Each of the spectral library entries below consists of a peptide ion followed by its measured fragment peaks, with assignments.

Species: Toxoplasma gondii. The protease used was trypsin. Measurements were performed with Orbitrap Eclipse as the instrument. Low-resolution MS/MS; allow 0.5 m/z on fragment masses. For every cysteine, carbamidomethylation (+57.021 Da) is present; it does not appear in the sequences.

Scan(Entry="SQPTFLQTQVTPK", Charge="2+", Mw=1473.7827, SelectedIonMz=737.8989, ms2=[(105.1,27),(120.0,23,"imm. F"),(129.1,34,"y(1)-H2O"),(136.0,23),(175.2,41),(181.1,31),(187.2,23),(199.1,31,"b(2)-NH3"),(216.2,41,"b(2)"),(244.2,42,"y(2)"),(345.2,22,"y(3)"),(587.2,26),(616.5,25),(630.6,100,"y(11)^2+"),(656.2,23),(659.0,23),(673.2,46,"y(6)"),(674.5,29,"b(6)"),(693.6,31),(710.4,22),(712.5,22),(716.5,23),(720.3,27),(725.3,27),(727.4,26),(728.6,27),(731.2,38),(765.6,26),(784.1,23),(797.0,23),(801.6,38,"y(7)"),(827.1,24),(836.6,31),(914.4,49,"y(8)"),(915.5,25,"y(8) 13C"),(948.7,25),(1061.7,43,"y(9)"),(1162.7,22,"y(10)"),(1259.9,70,"y(11)"),(1260.9,57,"y(11) 13C")])
Conf.: 99%

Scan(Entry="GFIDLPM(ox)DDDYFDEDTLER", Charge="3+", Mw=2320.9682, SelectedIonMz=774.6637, ms2=[(120.1,98,"imm. F"),(136.1,40,"imm. Y"),(175.1,32,"y(1)"),(177.1,35,"a(2)"),(205.1,29,"b(2)"),(217.1,16),(245.1,22),(405.2,16,"a(4)"),(417.3,17,"y(3)"),(433.3,41,"b(4)"),(475.4,27),(513.4,21),(518.4,49,"y(4)"),(526.3,18),(546.3,29,"b(5)"),(586.6,20),(590.3,77),(591.2,23),(633.5,47,"y(5)"),(725.3,22),(746.5,24),(750.5,17),(753.0,23),(756.4,19),(757.5,23),(762.5,60,"y(6)"),(763.4,18,"y(6) 13C"),(848.5,18),(857.1,27),(859.6,22),(877.5,100,"y(7)"),(878.5,42,"y(7) 13C"),(880.6,25),(889.2,68,"y(14)^2+"),(890.2,19),(1024.6,73,"y(8)"),(1025.7,41,"y(8) 13C"),(1026.6,16),(1135.6,18,"b(10)"),(1187.7,19,"y(9)")])
Conf.: 99%

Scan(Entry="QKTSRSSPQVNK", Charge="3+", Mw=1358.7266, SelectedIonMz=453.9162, ms2=[(120.2,100),(121.1,8),(129.1,18,"y(1)-H2O or b(2)^2+"),(130.1,3),(147.1,6,"y(1)"),(175.1,3),(226.1,5),(233.1,51),(234.1,9),(240.2,9,"b(2)-NH3"),(243.2,6,"y(2)-H2O"),(244.1,4),(258.2,4),(261.2,22,"y(2)"),(262.2,4),(337.2,3),(354.2,5),(355.2,3),(368.2,4),(371.2,9,"y(7)-H2O^2+"),(372.2,12),(388.4,3,"b(7)^2+"),(389.3,9),(390.3,3),(445.4,4,"b(4)"),(482.3,3),(483.2,4),(499.3,6),(500.3,11),(501.3,5),(517.3,8),(518.2,5),(611.3,6),(616.4,3,"y(11)^2+"),(628.4,16),(629.4,11),(646.4,52),(647.4,19),(759.5,22,"y(7)"),(760.5,9,"y(7) 13C")])
Conf.: 95%

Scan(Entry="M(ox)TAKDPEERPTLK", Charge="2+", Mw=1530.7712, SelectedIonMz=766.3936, ms2=[(129.1,18,"y(1)-H2O"),(136.1,11),(200.1,8),(240.2,9),(249.1,18,"b(2)"),(305.3,19),(349.2,25),(418.2,10),(423.3,10),(462.4,9),(499.3,18),(563.4,32,"b(5)"),(581.4,8),(607.0,13,"y(10)^2+"),(610.5,12),(614.4,7,"y(5)"),(619.5,10),(620.5,14),(637.2,7,"b(11)^2+"),(642.6,12,"y(11)^2+"),(652.5,8),(659.5,10),(693.6,10),(702.6,42),(712.1,10),(717.6,8),(720.9,12),(725.5,11,"y(6)-H2O"),(726.9,14),(734.7,100),(743.5,8,"y(6)"),(748.5,31),(749.5,20),(757.7,36,"precursor-H2O^2+"),(870.5,10),(969.7,62,"y(8)"),(970.7,20,"y(8) 13C"),(1084.8,20,"y(9)"),(1085.7,8,"y(9) 13C"),(1212.8,7,"y(10)")])
Conf.: 99%

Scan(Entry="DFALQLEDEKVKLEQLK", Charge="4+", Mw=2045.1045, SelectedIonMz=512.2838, ms2=[(120.1,31,"imm. F"),(129.2,11,"y(1)-H2O"),(130.1,10),(157.1,21),(175.1,12),(183.1,8),(217.2,10),(235.1,100,"a(2)"),(236.2,10),(242.2,8,"y(2)-H2O"),(263.1,15,"b(2)"),(286.1,8),(313.2,10),(334.3,12,"b(3)"),(448.4,8),(472.5,9),(473.4,11),(474.6,11),(485.2,9),(495.2,8),(528.4,64),(529.0,12),(558.0,19,"y(9)^2+"),(560.4,22),(572.0,9,"y(14)^3+"),(589.7,9),(615.7,17,"y(10)^2+"),(627.7,9),(630.3,8,"y(5)"),(680.2,29,"y(11)^2+"),(706.3,8),(716.5,8),(736.6,40,"y(12)^2+"),(737.6,30),(774.6,8),(791.9,25),(792.7,33),(800.7,25,"y(13)^2+"),(801.6,18),(857.2,9,"y(14)^2+")])
Conf.: 99%